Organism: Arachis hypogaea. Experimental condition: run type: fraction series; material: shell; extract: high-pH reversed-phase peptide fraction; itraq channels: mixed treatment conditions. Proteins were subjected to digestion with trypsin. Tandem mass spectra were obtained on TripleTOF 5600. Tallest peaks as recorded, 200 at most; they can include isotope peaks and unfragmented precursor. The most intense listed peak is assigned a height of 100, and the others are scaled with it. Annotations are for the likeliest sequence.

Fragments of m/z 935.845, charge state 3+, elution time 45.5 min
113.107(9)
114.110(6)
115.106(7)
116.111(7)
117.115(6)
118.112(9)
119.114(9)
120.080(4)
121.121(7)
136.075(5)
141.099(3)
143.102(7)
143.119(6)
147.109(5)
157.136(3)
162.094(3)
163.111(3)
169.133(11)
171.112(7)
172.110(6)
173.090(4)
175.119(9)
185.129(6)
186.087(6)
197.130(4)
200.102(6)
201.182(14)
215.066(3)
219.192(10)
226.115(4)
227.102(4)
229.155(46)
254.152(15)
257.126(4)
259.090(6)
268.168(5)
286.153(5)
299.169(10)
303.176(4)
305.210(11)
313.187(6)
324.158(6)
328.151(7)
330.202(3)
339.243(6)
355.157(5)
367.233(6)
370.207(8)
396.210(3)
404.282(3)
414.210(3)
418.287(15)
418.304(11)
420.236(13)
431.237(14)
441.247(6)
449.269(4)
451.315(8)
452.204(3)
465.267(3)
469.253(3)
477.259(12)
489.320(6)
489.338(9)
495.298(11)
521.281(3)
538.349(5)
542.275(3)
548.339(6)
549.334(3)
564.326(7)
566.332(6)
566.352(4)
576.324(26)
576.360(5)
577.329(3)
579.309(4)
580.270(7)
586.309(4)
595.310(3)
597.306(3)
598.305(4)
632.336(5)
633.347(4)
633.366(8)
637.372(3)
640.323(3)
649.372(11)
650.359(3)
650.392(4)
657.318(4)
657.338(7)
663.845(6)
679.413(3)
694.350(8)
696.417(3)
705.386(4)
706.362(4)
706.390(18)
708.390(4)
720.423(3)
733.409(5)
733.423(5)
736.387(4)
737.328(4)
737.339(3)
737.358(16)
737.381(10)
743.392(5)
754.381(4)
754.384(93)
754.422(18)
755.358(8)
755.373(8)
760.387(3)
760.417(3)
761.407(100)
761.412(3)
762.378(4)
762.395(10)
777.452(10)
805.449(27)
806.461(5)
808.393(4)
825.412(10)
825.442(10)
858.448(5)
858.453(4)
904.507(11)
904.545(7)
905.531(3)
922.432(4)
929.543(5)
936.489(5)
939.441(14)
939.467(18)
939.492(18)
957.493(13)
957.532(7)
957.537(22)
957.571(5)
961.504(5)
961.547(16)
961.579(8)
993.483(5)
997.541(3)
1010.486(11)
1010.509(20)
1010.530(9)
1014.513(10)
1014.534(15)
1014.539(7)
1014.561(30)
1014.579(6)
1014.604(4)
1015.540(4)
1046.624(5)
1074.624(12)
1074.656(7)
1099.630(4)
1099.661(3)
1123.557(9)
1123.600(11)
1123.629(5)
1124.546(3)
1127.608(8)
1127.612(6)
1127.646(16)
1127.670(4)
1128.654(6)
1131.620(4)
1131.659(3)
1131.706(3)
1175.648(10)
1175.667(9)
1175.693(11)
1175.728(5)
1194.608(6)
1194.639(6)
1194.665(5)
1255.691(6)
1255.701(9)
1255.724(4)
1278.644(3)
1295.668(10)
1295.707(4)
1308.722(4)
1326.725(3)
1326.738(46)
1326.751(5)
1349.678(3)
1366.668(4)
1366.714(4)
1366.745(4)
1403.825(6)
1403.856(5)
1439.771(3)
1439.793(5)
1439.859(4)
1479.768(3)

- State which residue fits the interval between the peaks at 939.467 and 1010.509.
  The difference is 71.042, which corresponds to alanine (A), residue mass 71.037.

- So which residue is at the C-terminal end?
  Arginine (R).

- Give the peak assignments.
  113.107: reporter ion | 114.110: reporter ion | 115.106: reporter ion | 116.111: reporter ion | 117.115: reporter ion | 118.112: reporter ion | 119.114: reporter ion | 121.121: reporter ion | 143.119: int GI-CO | 169.133: int PV-CO | 171.112: int GI | 172.110: int QA-CO | 173.090: int AT | 175.119: y1 | 185.129: int AL | 186.087: int GQ | 197.130: int PV | 200.102: int QA | 227.102: int PE | 254.152: int PVG | 257.126: int QQ | 286.153: y2-NH3 | 299.169: int GIQ | 303.176: y2 | 313.187: int IQA | 324.158: int PPE | 367.233: int PVGI | 370.207: int GIQA | 414.210: y3-NH3 | 420.236: b1 | 431.237: y3 | 449.269: a2 | 477.259: b2 | 542.275: y4-H2O | 548.339: a3 | 566.332: int PVGIQA | 576.324: b3 | 577.329: b3 M+1 | 580.270: int PPEQQ | 657.338: y5 | 736.387: y6-H2O | 737.358: y6-NH3 | 743.392: b5-H2O | 754.384: y6 | 761.407: b5 | 808.393: y7-NH3 | 825.412: y7 | 858.448: b6 | 922.432: y8-NH3 | 939.467: y8 | 957.532: b7 | 993.483: y9-NH3 | 997.541: b8-NH3 | 1010.509: y9 | 1014.539: y20-NH3(2+) | 1014.561: b8 | 1123.600: y10 | 1127.646: b9 | 1128.654: b9 M+1 | 1194.608: y11 | 1255.691: b10 | 1278.644: y12-NH3 | 1295.668: y12 | 1308.722: b11-H2O | 1326.738: b11 | 1349.678: y13-NH3 | 1366.714: y13 | 1439.793: b12 | 1479.768: y14

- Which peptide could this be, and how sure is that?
  (itraq8)-DGVGQPVGIQALATALANAPPEQQR
P(correct): 99%

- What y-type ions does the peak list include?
  y1, y2, y3, y5, y6, y7, y8, y9, y10, y11, y12, y13 and y14.

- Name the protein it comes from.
  Polyadenylate-binding protein (Ahy_A06g030930, A0A445CXW8), residues 555 to 579; the same sequence is also encoded elsewhere (other genes: 1).